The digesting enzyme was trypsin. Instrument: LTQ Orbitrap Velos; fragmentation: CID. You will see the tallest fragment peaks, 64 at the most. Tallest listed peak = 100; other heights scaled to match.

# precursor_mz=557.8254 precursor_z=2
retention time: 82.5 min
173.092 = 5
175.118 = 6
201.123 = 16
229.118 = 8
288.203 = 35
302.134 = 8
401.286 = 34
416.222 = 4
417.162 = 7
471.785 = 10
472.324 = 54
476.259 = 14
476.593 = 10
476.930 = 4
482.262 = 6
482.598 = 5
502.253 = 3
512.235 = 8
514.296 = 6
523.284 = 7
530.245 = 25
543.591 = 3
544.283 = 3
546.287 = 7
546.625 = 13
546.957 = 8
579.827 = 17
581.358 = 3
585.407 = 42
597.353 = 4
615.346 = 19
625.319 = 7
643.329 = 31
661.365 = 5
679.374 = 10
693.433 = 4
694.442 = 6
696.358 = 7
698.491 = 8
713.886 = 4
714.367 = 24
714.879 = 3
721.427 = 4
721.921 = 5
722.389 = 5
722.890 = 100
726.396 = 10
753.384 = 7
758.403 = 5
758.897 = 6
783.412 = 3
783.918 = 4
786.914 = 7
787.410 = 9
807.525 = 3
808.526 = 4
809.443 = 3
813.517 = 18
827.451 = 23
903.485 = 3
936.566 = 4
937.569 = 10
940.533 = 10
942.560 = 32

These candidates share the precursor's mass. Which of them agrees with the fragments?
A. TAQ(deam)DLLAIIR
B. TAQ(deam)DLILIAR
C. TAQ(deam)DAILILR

The peptide is TAQ(deam)DLLAIIR (A). Number of matched b and y ions: 17 for A, 13 for B and 13 for C.

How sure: very high
Peak annotations: y4 at 472.324, y5 at 585.407, y2 at 288.203, y3 at 401.286, y8 at 942.560, b6 at 643.329, b5 at 530.245, b7 at 714.367, b8 at 827.451, y7 at 813.517, internal DL-CO at 201.123, y8++ at 471.785, b9 at 940.533, b5-H2O at 512.235, internal DL at 229.118, y6 at 698.491, b3 at 302.134, b7-H2O at 696.358, b4 at 417.162, b6-H2O at 625.319, y1 at 175.118, b2 at 173.092, b8-H2O at 809.443, a5 at 502.253